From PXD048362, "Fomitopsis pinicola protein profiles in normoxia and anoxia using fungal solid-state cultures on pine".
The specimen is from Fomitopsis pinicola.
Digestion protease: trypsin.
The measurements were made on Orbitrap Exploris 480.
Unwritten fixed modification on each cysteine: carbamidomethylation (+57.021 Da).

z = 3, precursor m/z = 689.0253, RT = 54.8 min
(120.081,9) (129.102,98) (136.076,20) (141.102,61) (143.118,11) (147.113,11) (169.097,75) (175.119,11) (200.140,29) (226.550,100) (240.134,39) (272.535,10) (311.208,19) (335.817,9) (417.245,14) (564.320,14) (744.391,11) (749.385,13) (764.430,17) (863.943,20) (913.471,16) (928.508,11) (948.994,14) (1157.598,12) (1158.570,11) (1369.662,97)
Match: APAVSAAKPDTEYSLFGGGVK
Match probability: 0.99
Elemental formula: C93H145N23O30
Precursor error: +0.6 ppm
Backbone bonds with an ion: 10 of 20
Protein: Activator of Hsp90 ATPase AHSA1-like N-terminal domain-containing protein (FOMPIDRAFT_1125222, S8E1A7)
Observed mass: 2064.054 Da
Stretches of unproven order: A1-P2, S5-A7, P9-D10, T11-Y13, S14-L15, G17-V20
Interpreted peaks:
147.113 y1+
417.245 y5+
564.320 y6+
764.430 y8+
1157.598 y11+
1369.662 y13+
749.385 y14++
863.943 y17++
913.471 y18++
948.994 y19++
169.097 b2+
240.134 b3+
129.102 y1-H2O+
141.102 a2+
200.140 internal AK
120.081 F immonium
136.076 Y immonium